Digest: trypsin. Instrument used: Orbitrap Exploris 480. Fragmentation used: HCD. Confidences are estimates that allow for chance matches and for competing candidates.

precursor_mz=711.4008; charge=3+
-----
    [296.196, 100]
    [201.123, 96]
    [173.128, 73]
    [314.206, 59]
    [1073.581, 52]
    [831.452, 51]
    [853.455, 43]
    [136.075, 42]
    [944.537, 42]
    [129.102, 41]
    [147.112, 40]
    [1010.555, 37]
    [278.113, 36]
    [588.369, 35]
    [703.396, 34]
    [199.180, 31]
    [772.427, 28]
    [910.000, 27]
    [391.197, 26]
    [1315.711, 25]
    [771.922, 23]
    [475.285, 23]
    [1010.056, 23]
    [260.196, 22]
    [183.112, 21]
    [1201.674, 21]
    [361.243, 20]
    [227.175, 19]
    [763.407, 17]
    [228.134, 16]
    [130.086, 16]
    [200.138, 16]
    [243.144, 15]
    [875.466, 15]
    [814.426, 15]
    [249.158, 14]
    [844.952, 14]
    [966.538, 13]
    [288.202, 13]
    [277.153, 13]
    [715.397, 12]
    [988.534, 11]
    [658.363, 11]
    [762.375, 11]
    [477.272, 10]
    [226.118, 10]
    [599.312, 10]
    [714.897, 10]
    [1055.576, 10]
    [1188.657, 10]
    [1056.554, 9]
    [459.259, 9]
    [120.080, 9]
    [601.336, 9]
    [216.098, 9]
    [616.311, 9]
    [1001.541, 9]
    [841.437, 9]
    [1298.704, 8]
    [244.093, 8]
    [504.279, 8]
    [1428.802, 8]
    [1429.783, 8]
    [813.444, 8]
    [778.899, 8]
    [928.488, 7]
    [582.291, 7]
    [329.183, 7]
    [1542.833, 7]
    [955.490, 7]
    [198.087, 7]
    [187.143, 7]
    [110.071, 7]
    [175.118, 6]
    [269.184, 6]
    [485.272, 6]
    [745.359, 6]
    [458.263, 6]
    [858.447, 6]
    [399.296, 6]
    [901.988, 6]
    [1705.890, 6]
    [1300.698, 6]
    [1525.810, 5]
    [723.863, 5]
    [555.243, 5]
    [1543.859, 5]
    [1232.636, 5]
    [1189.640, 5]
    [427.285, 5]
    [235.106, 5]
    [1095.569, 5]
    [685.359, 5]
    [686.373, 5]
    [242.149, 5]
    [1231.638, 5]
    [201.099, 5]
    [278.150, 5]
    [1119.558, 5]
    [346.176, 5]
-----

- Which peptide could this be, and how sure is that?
  ISLLYNLNKEIQDLNTIK - very strong, 99%

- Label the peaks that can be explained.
  y1 = 147.112; y2 = 260.196; y3 = 361.243; y4 = 475.285; y5 = 588.369; y6 = 703.396; y7 = 831.452; y8 = 944.537; y9 = 1073.581; y10 = 1201.674; y10(2+) = 601.336; y11 = 1315.711; y11(2+) = 658.363; y12 = 1428.802; y12(2+) = 714.897; y13 = 1542.833; y13(2+) = 771.922; y14 = 1705.890; y14(2+) = 853.455; y15(2+) = 910.000; y16(2+) = 966.538; y17(2+) = 1010.056; b2 = 201.123; b3 = 314.206; b4 = 427.285; b10 = 1188.657; b12 = 1429.783; b12(2+) = 715.397; y1-H2O = 129.102; y1-NH3 = 130.086; y4-NH3 = 458.263; y6-NH3 = 686.373; y7-H2O = 813.444; y7-NH3 = 814.426; y9-H2O = 1055.576; y9-NH3 = 1056.554; y13-NH3 = 1525.810; y13-NH3(2+) = 763.407; y14-NH3(2+) = 844.952; y17-NH3(2+) = 1001.541; b2-H2O = 183.112; b3-H2O = 296.196; b16-NH3(2+) = 928.488; a2 = 173.128; a4 = 399.296; internal NT-H2O = 198.087; internal LL-CO = 199.180; internal NL-CO = 200.138; internal NT = 216.098; internal LL = 227.175; internal NL = 228.134; internal IQ = 242.149; internal NK = 243.144; internal QD = 244.093; internal LY-CO = 249.158; internal LY = 277.153; internal YN = 278.113; internal LNT = 329.183; internal LYN = 391.197; internal SLLY = 477.272; internal LNKE = 485.272; internal LLYN = 504.279; immonium Y = 136.075; y13(2+) isotope = 772.427; y17(2+) isotope = 1010.555